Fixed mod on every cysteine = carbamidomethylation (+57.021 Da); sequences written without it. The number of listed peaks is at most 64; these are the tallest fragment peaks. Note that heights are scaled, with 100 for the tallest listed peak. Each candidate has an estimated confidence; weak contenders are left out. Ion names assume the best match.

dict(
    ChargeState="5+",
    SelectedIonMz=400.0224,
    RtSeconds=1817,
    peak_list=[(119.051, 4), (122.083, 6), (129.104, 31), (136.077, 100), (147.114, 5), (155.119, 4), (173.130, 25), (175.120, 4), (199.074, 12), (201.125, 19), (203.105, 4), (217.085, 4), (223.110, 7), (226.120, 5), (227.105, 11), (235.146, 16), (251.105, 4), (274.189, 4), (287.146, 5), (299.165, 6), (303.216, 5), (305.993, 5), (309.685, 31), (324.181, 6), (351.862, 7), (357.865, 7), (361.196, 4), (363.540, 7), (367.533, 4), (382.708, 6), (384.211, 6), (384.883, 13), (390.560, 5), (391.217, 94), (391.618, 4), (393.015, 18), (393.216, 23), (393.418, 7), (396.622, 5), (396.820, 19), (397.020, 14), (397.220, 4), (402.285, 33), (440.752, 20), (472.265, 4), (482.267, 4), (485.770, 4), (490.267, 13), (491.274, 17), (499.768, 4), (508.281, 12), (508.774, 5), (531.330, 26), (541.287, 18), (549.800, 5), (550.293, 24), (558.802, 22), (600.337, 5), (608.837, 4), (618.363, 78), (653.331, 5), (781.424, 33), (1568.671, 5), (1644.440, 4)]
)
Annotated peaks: immonium Y at 136.08, y6^2 at 391.22, y5 at 618.36, y6 at 781.42, y3 at 402.29, y5^2 at 309.69, y1-18 at 129.10, y4 at 531.33, int(TV-28) at 173.13, b10-17^2 at 550.29, b10^2 at 558.80, y7^2 at 440.75, int(TV) at 201.13, y8^2 at 491.27, b9^2 at 508.28, int(DT-18) at 199.07, b2-17 at 227.11, int(YS-28) at 223.11, y6-17^2 at 382.71, y1 at 147.11, b2-18 at 226.12, p-17^5 at 396.62, y2 at 303.22, b10-18^2 at 549.80, int(YS) at 251.11, int(DT) at 217.09, b9-17^2 at 499.77, y8-18^2 at 482.27
Candidate peptides:
1. KDLGKKDTETVYSEVRK, confident
Formula: C86H146N24O30 | Precursor mass error: +6.0 ppm | Matched intensity: 70% | Bonds covered: 8 of 16 | From protein: Platelet endothelial cell adhesion molecule (PECAM1, P16284) | Protein positions: 702-718 | Neutral mass: 1995.076 Da | Residues the ladder does not order: K1-E9

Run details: The sample originates from Homo sapiens. Dissociation method: HCD.